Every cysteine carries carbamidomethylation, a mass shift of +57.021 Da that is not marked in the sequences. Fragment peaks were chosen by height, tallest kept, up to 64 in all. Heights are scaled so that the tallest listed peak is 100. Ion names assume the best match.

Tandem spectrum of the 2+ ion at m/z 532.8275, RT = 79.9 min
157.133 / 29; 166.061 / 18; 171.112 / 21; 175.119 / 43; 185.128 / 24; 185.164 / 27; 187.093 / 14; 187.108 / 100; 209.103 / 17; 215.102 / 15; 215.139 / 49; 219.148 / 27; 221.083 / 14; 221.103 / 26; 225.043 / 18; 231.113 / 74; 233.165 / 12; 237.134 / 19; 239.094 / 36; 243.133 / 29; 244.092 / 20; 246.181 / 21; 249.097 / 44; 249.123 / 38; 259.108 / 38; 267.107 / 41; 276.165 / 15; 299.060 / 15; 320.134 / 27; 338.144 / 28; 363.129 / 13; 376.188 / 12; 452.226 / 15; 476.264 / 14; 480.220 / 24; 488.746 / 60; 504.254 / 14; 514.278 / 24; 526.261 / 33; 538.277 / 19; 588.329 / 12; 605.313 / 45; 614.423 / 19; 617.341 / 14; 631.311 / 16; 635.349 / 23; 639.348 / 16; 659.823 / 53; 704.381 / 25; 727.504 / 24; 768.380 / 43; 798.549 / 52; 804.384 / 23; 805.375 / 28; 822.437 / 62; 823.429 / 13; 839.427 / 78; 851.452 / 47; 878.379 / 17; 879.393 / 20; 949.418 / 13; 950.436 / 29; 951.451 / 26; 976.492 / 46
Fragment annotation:
246.181	y2 +VK
614.423	y6
727.504	y7 +L
798.549	y8 +A
267.107	b2 +EH
338.144	b3 +A
635.349	b6 +LAL
249.097	b2-H2O
320.134	b3-H2O
504.254	b5-H2O
617.341	b6-H2O
Peptide candidates:
1. EHALALLAVK, 99%
Molecular formula: C49H85N13O13 | Calculated monoisotopic mass: 1063.6390 Da | Explained intensity: 16% | Bonds covered: 5 of 9 | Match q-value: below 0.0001 | Neutral mass: 1063.640 Da | Residues the ladder does not order: E1-H2, A5-L6, L7-A8, V9-K10

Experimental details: Sample from Aquifex aeolicus. Recorded for this sample: strain: VF5; material: cells; medium: SME mineral medium with thiosulfate under H2/CO2; time: late exponential phase; extract: total protein extract (5% SDS), S-Trap digestion. Protease used: trypsin. Fragment spectra were generated by HCD and measured on Q Exactive.